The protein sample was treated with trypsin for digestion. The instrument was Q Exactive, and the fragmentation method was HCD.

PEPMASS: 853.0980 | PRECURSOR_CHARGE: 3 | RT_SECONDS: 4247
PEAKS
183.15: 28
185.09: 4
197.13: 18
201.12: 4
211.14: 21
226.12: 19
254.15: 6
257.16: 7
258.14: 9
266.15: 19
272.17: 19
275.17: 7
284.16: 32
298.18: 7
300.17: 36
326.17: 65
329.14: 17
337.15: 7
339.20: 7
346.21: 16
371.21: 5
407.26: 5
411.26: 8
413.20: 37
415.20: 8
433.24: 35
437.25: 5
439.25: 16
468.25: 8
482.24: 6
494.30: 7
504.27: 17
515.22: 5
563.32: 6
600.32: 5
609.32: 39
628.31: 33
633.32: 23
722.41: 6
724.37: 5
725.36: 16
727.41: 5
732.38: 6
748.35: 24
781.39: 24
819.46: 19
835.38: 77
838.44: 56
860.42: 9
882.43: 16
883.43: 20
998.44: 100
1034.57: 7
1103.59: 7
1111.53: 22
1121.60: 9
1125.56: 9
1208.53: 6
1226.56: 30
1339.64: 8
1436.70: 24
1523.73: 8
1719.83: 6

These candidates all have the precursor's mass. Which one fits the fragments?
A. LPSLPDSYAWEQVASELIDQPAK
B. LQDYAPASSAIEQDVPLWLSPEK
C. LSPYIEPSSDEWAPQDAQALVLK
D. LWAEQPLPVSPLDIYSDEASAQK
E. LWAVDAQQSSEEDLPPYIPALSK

D, LWAEQPLPVSPLDIYSDEASAQK. The matched b and y ions number 3 for A, 0 for B, 2 for C, 22 for D and 2 for E.

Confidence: 0.99
Matched peaks: y2+ (275.17), y3+ (346.21), y4+ (433.24), y5+ (504.27), y6+ (633.32), y7+ (748.35), y8+ (835.38), y9+ (998.44), y10+ (1111.53), y11+ (1226.56), y12+ (1339.64), y13+ (1436.70), y14+ (1523.73), y16+ (1719.83), y16++ (860.42), b2+ (300.17), b3+ (371.21), b5+ (628.31), b6+ (725.36), b7+ (838.44), b9+ (1034.57), b10+ (1121.60), y2-H2O+ (257.16), y2-NH3+ (258.14), y11-H2O+ (1208.53), b4-H2O+ (482.24), b10-H2O+ (1103.59), a2+ (272.17), internal PL-CO (183.15), internal SP (185.09), internal PV (197.13), internal PL (211.14), internal QP (226.12), internal PVS-H2O (266.15), internal PVS (284.16), internal SPL (298.18), internal PLD (326.17), internal AEQ (329.14), internal QPL (339.20), internal PLPV (407.26), internal SPLD (413.20), internal PLDI (439.25), internal EQPL (468.25), internal PLPVS (494.30), internal WAEQ (515.22), internal PVSPLD (609.32)